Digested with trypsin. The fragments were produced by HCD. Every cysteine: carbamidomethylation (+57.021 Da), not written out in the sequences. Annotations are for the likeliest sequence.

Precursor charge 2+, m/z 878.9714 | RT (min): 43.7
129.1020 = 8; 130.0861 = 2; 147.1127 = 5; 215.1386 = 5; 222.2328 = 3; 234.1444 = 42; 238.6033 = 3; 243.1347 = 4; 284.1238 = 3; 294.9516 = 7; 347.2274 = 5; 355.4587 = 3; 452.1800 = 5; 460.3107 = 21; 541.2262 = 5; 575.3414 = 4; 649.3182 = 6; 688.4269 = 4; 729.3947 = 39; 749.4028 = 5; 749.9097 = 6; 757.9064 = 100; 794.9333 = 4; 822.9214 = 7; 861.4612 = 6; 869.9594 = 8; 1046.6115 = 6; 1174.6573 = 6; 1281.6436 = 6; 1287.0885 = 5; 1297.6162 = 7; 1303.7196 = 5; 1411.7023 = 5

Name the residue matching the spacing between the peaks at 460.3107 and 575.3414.
The observed gap, 115.0307, agrees with the residue mass of aspartate (D), 115.0269.

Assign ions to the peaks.
mz,ion
147.1127,y1 +K
234.1444,y2 +S
347.2274,y3 +I
460.3107,y4 +L
575.3414,y5 +D
688.4269,y6 +L
1046.6115,y9 +ETK
1174.6573,y10 +Q
1303.7196,y11 +E
729.3947,y13^2+ +PG
757.9064,y14^2+ +G
243.1347,b2 +LE
1297.6162,b12
649.3182,b12^2+
129.1020,y1-18
130.0861,y1-17
749.4028,y14-17^2+
215.1386,a2
869.9594,prec-18^2+
284.1238,internal EGP
541.2262,internal PGEQE
749.9097,y14-17^2+ M+1

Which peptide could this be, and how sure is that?
  LEGPGEQETKLDLISK (0.99)